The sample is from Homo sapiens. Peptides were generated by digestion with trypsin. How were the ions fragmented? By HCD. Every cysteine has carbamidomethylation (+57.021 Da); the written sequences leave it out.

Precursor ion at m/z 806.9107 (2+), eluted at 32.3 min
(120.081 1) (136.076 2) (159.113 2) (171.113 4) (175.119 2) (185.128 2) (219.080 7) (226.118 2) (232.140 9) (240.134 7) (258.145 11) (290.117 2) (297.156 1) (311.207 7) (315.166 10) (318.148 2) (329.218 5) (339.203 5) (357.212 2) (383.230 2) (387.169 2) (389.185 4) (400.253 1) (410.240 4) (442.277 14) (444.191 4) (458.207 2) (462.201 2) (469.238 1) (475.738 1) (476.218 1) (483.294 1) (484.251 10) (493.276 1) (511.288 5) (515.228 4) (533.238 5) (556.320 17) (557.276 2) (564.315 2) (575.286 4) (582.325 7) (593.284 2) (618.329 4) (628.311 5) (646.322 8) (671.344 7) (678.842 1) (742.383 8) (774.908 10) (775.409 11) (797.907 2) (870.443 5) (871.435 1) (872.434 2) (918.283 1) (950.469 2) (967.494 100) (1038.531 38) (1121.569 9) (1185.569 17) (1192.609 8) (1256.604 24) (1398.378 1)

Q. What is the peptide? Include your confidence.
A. IGSVAM(ox)APQADNPLGR
Probability correct: 99%
Also possible: -

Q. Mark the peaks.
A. 175.119 y1 +R; 232.140 y2 +G; 442.277 y4 +PL; 556.320 y5 +N; 671.344 y6 +D; 742.383 y7 +A; 870.443 y8 +Q; 967.494 y9 +P; 484.251 y9++; 1038.531 y10 +A; 1185.569 y11 +M(ox); 593.284 y11++; 1256.604 y12 +A; 171.113 b2 +IG; 258.145 b3 +S; 357.212 b4 +V; 575.286 b6 +AM(ox); 646.322 b7 +A; 871.435 b9 +PQ; 950.469 y9-NH3; 475.738 y9-NH3++; 1121.569 y11-CH4SO; 1192.609 y12-CH4SO; 240.134 b3-H2O; 339.203 b4-H2O; 410.240 b5-H2O; 511.288 b6-CH4SO; 557.276 b6-H2O; 582.325 b7-CH4SO; 628.311 b7-H2O; 329.218 a4; 618.329 a7; 774.908 precursor-CH4SO++; 797.907 precursor-H2O++; 219.080 internal AM(ox); 226.118 internal PQ; 290.117 internal AM(ox)A; 297.156 internal APQ; 315.166 internal GSVA; 318.148 internal VAM(ox); 387.169 internal AM(ox)AP; 389.185 internal VAM(ox)A; 444.191 internal M(ox)APQ; 775.409 precursor-CH4SO++ iso1

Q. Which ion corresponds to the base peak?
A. The ion y9 accounts for m/z 967.494: the last 9 residues (PQADNPLGR), charge 1+.